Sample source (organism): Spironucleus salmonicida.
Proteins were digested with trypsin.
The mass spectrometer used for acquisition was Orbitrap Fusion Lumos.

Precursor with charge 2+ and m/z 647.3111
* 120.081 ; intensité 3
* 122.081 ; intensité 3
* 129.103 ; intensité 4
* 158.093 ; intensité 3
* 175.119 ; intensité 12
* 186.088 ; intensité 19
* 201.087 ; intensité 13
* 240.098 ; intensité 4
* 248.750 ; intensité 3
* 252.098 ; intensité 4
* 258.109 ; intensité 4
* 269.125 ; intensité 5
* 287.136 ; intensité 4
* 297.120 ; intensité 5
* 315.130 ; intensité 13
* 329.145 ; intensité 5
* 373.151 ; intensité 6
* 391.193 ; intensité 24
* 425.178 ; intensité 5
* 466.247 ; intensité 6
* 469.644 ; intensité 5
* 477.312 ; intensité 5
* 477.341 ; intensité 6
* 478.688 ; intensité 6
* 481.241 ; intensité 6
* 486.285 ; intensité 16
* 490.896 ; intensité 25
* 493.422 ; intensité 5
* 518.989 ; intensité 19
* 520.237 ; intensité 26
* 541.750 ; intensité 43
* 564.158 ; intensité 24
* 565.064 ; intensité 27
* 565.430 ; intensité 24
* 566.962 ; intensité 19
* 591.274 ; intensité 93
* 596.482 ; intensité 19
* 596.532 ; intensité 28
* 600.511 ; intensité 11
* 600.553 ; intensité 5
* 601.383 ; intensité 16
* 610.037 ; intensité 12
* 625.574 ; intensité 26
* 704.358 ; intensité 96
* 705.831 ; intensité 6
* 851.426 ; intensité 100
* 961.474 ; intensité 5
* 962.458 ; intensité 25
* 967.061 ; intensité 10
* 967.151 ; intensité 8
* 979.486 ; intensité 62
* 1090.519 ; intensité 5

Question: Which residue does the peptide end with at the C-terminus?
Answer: R, that is, arginine.

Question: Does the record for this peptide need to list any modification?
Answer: No modification to report.

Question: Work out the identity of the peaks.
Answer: y1 175.12; y3 391.19; y4 520.24; y5 591.27; y6 704.36; y7 851.43; y8 979.49; b3 186.09; b4 315.13; y2-NH3 287.14; y8-H2O 961.47; y8-NH3 962.46; y8-H2O 2+ 481.24; y9-H2O 1090.52; b4-H2O 297.12; b5-H2O 425.18; a3 158.09; int AE 201.09; int EQ-H2O 240.10; int EQ 258.11; int AEQ 329.15; imm F 120.08

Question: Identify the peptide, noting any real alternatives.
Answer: GGAEQFIAESER (prob. 99%)